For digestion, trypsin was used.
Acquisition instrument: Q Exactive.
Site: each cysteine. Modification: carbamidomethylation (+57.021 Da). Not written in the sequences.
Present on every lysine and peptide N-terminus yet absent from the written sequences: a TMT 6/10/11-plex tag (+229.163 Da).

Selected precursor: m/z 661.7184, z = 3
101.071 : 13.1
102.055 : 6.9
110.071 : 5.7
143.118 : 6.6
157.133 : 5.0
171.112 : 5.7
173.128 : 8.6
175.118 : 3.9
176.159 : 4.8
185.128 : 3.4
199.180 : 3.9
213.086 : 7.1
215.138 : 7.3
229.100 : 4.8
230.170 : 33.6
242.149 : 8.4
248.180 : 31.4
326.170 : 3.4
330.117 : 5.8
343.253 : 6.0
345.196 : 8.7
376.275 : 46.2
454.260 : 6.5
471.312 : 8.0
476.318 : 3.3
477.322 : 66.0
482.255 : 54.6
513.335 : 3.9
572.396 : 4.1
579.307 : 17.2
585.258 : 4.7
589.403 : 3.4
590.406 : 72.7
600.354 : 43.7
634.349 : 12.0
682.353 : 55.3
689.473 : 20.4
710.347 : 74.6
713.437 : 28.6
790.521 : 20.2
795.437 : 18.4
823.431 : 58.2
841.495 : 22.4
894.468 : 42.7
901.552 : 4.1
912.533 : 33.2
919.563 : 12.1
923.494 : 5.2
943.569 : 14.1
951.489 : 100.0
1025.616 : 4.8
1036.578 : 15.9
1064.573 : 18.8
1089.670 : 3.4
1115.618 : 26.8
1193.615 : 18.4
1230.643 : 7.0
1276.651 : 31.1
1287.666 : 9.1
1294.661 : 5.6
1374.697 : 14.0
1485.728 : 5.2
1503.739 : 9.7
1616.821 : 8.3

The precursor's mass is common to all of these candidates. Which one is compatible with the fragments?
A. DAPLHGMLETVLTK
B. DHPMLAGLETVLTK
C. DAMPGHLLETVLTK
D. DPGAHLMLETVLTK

Answer: B

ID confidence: 99%
Fragment ions: 376.275 = y1 | 477.322 = y2 | 590.406 = y3 | 689.473 = y4 | 790.521 = y5 | 919.563 = y6 | 1089.670 = y8 | 345.196 = b1 | 482.255 = b2 | 579.307 = b3 | 710.347 = b4 | 823.431 = b5 | 894.468 = b6 | 951.489 = b7 | 1064.573 = b8 | 1193.615 = b9 | 1294.661 = b10 | 572.396 = y3-H2O | 901.552 = y6-H2O | 1276.651 = b10-H2O | 454.260 = a2 | 682.353 = a4 | 795.437 = a5 | 923.494 = a7 | 1036.578 = a8 | 143.118 = int(GL-CO) | 157.133 = int(LA-CO) | 171.112 = int(GL) | 185.128 = int(LA) | 215.138 = int(LT) | 229.100 = int(PM) | 242.149 = int(LAG) | 102.055 = imm(E) | 110.071 = imm(H) | 230.170 = whole tag